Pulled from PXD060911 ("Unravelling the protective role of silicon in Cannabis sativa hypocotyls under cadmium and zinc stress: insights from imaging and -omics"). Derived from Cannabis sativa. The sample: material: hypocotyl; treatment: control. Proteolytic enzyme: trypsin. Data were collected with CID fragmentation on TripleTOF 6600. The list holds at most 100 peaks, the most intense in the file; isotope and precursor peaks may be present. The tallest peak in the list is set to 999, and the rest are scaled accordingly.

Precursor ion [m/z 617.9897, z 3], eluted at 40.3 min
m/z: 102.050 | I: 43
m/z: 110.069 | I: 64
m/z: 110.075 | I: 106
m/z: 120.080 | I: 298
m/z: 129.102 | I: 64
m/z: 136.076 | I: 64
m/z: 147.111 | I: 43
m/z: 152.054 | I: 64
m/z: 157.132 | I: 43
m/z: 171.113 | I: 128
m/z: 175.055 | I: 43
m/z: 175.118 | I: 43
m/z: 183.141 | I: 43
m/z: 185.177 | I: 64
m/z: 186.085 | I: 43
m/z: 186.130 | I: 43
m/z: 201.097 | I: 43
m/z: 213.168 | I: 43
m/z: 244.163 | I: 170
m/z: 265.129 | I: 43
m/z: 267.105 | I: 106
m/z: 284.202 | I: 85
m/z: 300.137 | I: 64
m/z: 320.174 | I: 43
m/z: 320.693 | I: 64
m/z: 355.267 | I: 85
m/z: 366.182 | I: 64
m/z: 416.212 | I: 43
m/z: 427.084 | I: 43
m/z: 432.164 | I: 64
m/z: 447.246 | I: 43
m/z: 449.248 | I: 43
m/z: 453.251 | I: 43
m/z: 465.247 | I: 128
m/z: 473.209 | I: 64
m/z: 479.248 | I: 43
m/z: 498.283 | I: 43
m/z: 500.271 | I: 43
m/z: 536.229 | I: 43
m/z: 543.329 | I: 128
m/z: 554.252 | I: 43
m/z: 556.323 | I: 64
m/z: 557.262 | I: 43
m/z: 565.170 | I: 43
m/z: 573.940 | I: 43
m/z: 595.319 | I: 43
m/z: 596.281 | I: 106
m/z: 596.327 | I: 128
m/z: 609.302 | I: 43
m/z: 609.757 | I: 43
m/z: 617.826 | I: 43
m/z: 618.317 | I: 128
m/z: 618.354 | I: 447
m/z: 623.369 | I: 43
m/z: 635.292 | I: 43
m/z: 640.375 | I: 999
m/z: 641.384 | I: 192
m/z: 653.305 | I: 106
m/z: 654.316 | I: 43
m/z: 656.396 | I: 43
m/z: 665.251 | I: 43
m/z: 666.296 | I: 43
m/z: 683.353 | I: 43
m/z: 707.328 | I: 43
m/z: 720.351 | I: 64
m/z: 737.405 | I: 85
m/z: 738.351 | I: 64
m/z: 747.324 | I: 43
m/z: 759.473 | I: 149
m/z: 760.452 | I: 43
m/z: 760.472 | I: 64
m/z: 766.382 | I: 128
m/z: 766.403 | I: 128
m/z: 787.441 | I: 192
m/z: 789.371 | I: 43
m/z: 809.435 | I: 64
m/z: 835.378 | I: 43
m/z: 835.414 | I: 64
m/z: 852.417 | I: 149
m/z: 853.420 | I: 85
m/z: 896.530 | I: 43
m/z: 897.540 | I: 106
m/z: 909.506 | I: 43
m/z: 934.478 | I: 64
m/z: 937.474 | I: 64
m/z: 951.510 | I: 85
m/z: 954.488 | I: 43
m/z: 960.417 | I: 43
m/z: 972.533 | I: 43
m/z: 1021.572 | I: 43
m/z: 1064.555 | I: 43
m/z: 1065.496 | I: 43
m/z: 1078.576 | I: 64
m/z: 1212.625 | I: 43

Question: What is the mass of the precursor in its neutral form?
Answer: Applying (m/z − 1.00728) × 3 yields 1850.947 Da.

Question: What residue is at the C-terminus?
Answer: R (arginine).

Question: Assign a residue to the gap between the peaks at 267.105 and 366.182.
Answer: The step is 99.077; valine (V) has residue mass 99.068 and matches it.

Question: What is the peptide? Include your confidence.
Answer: EHVVMGINGQFPGPTIR (prob. 99%)

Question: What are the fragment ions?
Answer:
y1	175.118
y5	543.329
y6	640.375
y6 2+	320.693
y7	787.441
y9	972.533
b2	267.105
b3	366.182
b4	465.247
b5	596.281
b6	653.305
b7	766.382
b9	937.474
b10	1065.496
b11	1212.625
y3-H2O 2+	186.130
y6-NH3	623.369
y8-H2O 2+	449.248
y9-H2O	954.488
b4-H2O	447.246
b6-H2O	635.292
int GI	171.113
int GQ	186.085
Imm-H	110.069
Imm-F	120.080
y6 M+1	641.384
b6 M+1	654.316

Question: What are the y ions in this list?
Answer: y1, y5, y6, y7 and y9.

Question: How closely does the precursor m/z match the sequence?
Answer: Calc. m/z 617.9893, error +0.6 ppm.